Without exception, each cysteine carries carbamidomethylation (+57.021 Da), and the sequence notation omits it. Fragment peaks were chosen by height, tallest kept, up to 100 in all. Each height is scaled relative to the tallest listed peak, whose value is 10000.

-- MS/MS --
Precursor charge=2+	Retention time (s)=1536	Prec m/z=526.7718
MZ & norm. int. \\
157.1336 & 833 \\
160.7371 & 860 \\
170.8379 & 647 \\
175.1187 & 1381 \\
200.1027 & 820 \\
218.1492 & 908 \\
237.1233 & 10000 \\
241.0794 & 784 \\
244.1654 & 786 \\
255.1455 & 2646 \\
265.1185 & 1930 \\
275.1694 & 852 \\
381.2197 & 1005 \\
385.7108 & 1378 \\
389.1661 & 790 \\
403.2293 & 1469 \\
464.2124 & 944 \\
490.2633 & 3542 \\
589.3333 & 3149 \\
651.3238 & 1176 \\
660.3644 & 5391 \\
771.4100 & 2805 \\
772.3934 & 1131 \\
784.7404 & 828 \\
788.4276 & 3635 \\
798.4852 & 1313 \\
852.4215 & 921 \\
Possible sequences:
1. TYQAVSGAGAK: 0.99
Modifications: none
Calculated mass: 1051.5298 Da
Precursor error: -0.7 ppm
Bond coverage: 7 of 10
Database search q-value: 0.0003
Species: Aquifex aeolicus
Neutral mass: 1051.529 Da
Peak assignments:
- 218.1492: y2
- 275.1694: y3
- 403.2293: y5
- 490.2633: y6
- 589.3333: y7
- 660.3644: y8
- 788.4276: y9
- 265.1185: b2
- 464.2124: b4
- 771.4100: y9-NH3
- 385.7108: y9-H2O^2
- 237.1233: a2
- 200.1027: internal QA

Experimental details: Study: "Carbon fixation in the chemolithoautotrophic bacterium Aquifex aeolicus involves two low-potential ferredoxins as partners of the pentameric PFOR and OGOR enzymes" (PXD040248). Derived from Aquifex aeolicus. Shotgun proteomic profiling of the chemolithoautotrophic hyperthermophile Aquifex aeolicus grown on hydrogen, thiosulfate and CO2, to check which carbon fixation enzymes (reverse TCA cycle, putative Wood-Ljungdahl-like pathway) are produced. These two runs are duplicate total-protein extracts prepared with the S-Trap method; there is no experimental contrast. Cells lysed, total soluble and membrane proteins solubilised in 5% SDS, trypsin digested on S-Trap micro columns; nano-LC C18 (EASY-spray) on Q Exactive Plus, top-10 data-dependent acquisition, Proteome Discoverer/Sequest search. The proteins were cleaved with trypsin. Fragmentation used: HCD.